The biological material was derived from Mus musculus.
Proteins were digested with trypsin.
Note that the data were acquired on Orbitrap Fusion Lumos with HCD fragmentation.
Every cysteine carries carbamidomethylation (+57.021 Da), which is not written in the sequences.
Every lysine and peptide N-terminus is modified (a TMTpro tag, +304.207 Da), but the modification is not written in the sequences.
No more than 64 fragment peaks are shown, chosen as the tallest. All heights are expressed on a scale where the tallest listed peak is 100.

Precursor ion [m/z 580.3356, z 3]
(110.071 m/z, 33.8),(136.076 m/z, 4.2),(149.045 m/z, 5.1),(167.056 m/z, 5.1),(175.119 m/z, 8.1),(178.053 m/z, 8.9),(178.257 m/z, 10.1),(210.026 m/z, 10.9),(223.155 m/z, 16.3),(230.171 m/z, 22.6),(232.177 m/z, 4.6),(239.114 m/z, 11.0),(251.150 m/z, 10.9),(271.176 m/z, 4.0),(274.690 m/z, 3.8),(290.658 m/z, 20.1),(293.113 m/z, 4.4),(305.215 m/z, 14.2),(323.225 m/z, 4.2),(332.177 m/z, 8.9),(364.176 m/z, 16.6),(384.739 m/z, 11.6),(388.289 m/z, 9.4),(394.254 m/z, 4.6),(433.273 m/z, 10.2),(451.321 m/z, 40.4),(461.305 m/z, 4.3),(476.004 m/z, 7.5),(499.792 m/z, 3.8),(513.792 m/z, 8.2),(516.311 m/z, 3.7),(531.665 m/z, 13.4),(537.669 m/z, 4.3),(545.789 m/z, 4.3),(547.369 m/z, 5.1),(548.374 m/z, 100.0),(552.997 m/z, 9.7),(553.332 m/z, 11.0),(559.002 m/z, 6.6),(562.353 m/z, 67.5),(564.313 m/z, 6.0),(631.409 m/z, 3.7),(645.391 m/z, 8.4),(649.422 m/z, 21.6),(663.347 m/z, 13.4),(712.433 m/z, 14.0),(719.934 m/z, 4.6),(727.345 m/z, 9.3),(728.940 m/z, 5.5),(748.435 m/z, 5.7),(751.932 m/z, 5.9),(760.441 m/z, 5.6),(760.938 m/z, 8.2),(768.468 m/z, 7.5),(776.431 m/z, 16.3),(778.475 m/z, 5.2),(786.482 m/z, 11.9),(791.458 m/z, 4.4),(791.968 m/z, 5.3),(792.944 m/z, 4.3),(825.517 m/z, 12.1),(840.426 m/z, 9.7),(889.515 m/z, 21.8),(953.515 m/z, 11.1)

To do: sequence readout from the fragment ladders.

Precursor record: m/z 580.3356 | charge 3+ | neutral mass 1737.985 Da.

With water plus a proton (19.018) as the starting point, the y ladder from the C-terminus reads:
y1 451.321: +432.303 = K(+304.21)
y2 548.374: +97.053 = P
y3 649.422: +101.048 = T
y4 786.482: +137.060 = H
Between the last y ion and the whole peptide (MH+): 952.51 = a gap, left open

Reading from the N-terminal end, the b series starts at a proton (1.007):
b1 433.273: +432.266 = Q with the terminal +304.21
b3 727.345: +294.072 = a mass that would fit M(+15.99) + M(+15.99)
b4 840.426: +113.081 = L/I
b5 953.515: +113.089 = L/I

These steps get as far as Q[gap 294.072]LLHTPK, leaving the gaps open. L stands for leucine or isoleucine, which have the same mass.

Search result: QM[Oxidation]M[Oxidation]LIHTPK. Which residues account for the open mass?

- M[Oxidation]M[Oxidation]: calculated 294.071, observed 294.072
The whole peptide comes to 1737.977 Da, against 1737.985 measured.

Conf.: 99%
Matched peaks: {"H immonium": 110.071, "y2++": 274.690, "whole tag": 305.215, "y4-H2O++": 384.739, "b1": 433.273, "y1": 451.321, "b2-CH4SO": 516.311, "b6++": 545.789, "y2": 548.374, "parent-CH4SO+++": 559.002, "y3-H2O": 631.409, "y3": 649.422, "b3-CH4SO": 663.347, "b3": 727.345, "y4-H2O": 768.468, "b4-CH4SO": 776.431, "y4": 786.482, "b4": 840.426, "b5-CH4SO": 889.515, "b5": 953.515}